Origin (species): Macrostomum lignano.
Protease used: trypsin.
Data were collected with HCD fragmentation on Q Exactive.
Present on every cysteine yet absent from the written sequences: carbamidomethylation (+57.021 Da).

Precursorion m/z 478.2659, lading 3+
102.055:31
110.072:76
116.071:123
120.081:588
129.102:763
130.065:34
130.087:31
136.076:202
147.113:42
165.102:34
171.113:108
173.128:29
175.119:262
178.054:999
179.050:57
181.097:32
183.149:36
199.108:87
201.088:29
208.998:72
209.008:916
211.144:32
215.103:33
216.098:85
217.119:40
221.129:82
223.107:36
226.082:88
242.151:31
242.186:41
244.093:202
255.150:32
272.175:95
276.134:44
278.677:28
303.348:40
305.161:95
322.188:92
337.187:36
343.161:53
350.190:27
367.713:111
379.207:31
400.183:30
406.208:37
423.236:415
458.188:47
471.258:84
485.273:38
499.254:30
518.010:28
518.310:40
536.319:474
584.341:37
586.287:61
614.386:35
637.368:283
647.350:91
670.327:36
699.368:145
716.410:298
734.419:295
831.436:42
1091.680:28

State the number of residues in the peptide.
Residues: 12.

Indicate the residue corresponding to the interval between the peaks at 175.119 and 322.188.
The two peaks differ by 147.069; this matches phenylalanine (F), residue mass 147.068.

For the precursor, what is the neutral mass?
Computed: 1431.776 Da. Method: (m/z − 1.00728) × 3.

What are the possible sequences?
IKNEVDPTLTFR
Assignment confidence: secure, 99%
Lower-ranked matches: none

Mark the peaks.
y1+	175.119
y2+	322.188
y3+	423.236
y4+	536.319
y5+	637.368
y6+	734.419
y6++	367.713
b2+	242.186
b4+	485.273
b5+	584.341
b6+	699.368
b6++	350.190
y2-NH3+	305.161
y3-NH3+	406.208
y4-H2O+	518.310
y6-H2O+	716.410
y7-H2O+	831.436
internal-NEV	343.161
internal-NEVD	458.188
internal-KNEV	471.258
immonium E	102.055
immonium F	120.081

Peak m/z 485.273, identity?
The annotation at m/z 485.273 is b4+, which stands for the first 4 residues (IKNE), charge 1+.

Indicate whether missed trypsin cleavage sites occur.
After K2; 1 in total.

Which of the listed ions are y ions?
y1, y2, y3, y4, y5 and y6.

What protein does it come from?
Succinate dehydrogenase [ubiquinone] iron-sulfur subunit, mitochondrial (A0A1I8JFW3), residues 76 to 87 (not unique: other genes encoding it, 3).